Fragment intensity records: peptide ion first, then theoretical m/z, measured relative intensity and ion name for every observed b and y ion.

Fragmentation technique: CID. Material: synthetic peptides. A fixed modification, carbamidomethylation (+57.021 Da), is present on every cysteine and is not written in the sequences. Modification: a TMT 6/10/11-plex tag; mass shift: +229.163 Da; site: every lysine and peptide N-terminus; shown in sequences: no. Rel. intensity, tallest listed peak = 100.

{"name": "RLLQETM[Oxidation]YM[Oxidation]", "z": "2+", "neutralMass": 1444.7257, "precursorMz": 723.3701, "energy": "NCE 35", "data": [[329.117,29,"y2"],[370.753,6,"b4++"],[386.271,12,"b1"],[435.274,18,"b5++"],[476.152,8,"y3"],[485.798,12,"b6++"],[499.355,8,"b2"],[559.315,73,"b7++"],[577.200,16,"y4"],[612.439,25,"b3"],[640.847,100,"b8++"],[706.242,59,"y5"],[740.498,22,"b4"],[834.301,6,"y6"],[869.541,43,"b5"],[947.385,4,"y7"],[970.588,14,"b6"],[1060.469,4,"y8"],[1117.624,22,"b7"],[1280.687,8,"b8"]]}

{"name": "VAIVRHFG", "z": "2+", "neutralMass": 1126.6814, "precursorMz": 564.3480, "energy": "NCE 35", "data": [[223.108,8,"y2"],[329.239,49,"b1"],[360.167,48,"y3"],[364.714,2,"y6++"],[384.768,57,"b5++"],[400.276,34,"b2"],[453.298,27,"b6++"],[513.360,62,"b3"],[516.268,17,"y4"],[526.832,100,"b7++"],[612.428,31,"b4"],[615.336,18,"y5"],[728.420,28,"y6"],[768.529,64,"b5"],[799.457,100,"y7"],[905.588,4,"b6"]]}

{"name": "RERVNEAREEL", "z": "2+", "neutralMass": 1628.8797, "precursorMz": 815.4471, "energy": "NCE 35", "data": [[386.271,11,"b1"],[507.288,2,"b6++"],[515.314,4,"b2"],[617.325,29,"y5"],[620.857,58,"b8++"],[622.815,3,"y10++"],[671.415,6,"b3"],[685.379,43,"b9++"],[746.368,8,"y6"],[749.900,100,"b10++"],[770.483,5,"b4"],[860.411,2,"y7"],[884.526,16,"b5"],[959.479,3,"y8"],[1013.569,12,"b6"],[1115.580,5,"y9"],[1244.623,5,"y10"]]}